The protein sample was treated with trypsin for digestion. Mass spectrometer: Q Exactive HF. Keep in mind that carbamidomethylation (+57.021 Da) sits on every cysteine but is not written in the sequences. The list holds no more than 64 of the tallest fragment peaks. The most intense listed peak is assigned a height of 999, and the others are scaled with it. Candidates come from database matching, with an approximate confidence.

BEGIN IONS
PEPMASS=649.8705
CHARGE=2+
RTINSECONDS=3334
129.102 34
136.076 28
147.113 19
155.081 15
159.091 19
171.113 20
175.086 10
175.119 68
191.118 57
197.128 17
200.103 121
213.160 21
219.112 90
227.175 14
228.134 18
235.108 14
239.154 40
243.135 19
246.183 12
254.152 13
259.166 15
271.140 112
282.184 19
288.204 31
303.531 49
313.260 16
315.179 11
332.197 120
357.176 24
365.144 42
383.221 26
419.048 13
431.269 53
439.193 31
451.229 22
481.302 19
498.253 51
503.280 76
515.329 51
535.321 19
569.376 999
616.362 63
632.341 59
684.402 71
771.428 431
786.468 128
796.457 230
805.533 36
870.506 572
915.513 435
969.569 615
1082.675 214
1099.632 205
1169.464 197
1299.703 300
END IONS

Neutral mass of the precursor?
Computed: 1297.726 Da. Method: (m/z − 1.00728) × 2.

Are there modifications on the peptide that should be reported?
No, none to report.

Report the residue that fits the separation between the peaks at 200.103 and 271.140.
They sit 71.037 apart, and that matches alanine (A) (residue mass 71.037).

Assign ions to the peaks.
147.11: y1
503.28: y4
616.36: y5
786.47: y7
915.51: y8
1099.63: y10
200.10: b2
271.14: b3
796.46: b8
129.10: y1-H2O
357.18: internal NLE

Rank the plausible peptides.
  AQAIEGLLNLEK (almost certain)